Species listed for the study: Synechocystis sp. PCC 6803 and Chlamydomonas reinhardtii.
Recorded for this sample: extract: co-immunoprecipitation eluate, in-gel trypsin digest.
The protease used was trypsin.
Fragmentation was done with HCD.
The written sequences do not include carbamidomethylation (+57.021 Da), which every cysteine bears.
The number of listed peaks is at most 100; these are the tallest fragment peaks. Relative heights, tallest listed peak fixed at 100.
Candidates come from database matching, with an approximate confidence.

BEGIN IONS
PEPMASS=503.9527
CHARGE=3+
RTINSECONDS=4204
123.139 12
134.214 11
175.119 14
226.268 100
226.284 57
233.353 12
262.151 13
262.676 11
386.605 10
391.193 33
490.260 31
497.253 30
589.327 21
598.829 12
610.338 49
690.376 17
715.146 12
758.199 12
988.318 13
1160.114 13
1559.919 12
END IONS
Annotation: y1 = 175.119; y2 = 262.151; y3 = 391.193; y4 = 490.260; b4 = 497.253; y5 = 589.327; b5 = 610.338; y6 = 690.376
Candidates, best first:
1. M[Oxidation]IHVIPLTVVESR, 0.99
Modified residues: oxidation on M1; Precursor error: -1.5 ppm; Explained intensity: 42%; Protein's organism: Chlamydomonas reinhardtii; Neutral mass: 1508.836 Da; Order taken from the database: M1-V4, P6-L7